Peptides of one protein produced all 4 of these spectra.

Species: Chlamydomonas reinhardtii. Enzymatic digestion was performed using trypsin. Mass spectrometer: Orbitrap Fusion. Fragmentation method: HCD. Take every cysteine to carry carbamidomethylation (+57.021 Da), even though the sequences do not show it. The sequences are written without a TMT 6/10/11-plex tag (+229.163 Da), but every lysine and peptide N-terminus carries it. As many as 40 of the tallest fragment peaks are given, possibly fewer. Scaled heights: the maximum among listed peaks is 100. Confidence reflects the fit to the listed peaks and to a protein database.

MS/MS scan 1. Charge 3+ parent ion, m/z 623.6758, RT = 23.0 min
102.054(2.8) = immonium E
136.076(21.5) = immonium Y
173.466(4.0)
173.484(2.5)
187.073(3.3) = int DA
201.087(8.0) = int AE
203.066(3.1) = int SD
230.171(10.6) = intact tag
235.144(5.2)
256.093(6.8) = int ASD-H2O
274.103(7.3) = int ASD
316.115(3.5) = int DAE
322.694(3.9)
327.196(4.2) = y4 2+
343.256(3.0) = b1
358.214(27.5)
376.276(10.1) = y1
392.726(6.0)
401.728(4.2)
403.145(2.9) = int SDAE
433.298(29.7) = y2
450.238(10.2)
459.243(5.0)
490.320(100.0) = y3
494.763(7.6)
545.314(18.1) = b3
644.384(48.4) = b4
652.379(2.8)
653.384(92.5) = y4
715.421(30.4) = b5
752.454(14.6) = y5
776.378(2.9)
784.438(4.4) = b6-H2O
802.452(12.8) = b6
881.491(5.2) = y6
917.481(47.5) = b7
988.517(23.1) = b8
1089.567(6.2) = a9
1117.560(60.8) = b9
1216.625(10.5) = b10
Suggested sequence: ISDVASDAEVYGGK (90%)

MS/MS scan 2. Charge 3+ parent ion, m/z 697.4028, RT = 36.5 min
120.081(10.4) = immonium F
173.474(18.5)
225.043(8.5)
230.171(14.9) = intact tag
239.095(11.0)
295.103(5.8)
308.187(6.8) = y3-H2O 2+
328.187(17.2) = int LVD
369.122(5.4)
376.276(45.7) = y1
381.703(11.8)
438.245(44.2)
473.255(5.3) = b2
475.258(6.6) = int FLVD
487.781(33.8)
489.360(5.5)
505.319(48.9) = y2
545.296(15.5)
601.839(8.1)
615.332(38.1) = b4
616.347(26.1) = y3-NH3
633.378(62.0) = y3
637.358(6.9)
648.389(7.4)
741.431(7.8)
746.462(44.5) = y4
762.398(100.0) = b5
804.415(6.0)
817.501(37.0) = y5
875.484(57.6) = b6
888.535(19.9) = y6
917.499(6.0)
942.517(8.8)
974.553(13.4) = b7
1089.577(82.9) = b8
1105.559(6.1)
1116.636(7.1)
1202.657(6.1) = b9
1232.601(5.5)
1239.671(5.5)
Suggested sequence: QDAAFLVDLAALQEK (99%)

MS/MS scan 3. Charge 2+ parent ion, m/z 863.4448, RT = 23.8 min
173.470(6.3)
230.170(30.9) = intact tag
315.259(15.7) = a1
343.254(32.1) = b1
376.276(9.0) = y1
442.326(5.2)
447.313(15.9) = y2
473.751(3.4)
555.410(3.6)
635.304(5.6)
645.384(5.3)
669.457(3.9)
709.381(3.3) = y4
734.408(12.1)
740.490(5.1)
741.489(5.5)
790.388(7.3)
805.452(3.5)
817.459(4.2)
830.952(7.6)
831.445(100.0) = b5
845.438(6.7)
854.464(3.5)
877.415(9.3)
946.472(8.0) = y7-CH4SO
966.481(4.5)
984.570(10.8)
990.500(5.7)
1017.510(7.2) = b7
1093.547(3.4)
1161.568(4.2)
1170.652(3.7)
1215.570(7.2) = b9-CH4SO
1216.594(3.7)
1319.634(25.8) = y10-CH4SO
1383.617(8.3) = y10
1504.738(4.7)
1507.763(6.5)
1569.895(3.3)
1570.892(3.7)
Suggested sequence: LPEFDADM[+15.9949]DAK (98%)

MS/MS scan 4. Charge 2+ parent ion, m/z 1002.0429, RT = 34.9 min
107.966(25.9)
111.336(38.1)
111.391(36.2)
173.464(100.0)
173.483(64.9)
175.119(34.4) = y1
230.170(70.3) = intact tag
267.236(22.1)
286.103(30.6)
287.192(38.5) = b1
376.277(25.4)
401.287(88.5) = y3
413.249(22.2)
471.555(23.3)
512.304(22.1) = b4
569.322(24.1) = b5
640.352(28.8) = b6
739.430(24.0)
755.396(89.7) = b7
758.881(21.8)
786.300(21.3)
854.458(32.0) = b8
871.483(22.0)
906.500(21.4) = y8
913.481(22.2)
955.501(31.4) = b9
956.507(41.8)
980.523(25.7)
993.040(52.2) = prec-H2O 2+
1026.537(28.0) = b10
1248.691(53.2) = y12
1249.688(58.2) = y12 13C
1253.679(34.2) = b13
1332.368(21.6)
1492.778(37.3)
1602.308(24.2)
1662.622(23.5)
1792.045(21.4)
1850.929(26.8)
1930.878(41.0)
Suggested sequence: GPGAGADVTAAGVFSDLLR (99%)

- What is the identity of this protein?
  ACT domain-containing protein (CHLRE_18g749447v5, A0A2K3CNJ5).

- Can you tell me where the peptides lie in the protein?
  QDAAFLVDLAALQEK (149-163), ISDVASDAEVYGGK (390-403), LPEFDADMDAK (823-833), GPGAGADVTAAGVFSDLLR (896-914).

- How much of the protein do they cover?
  That is 59 of 923 residues, so 6%.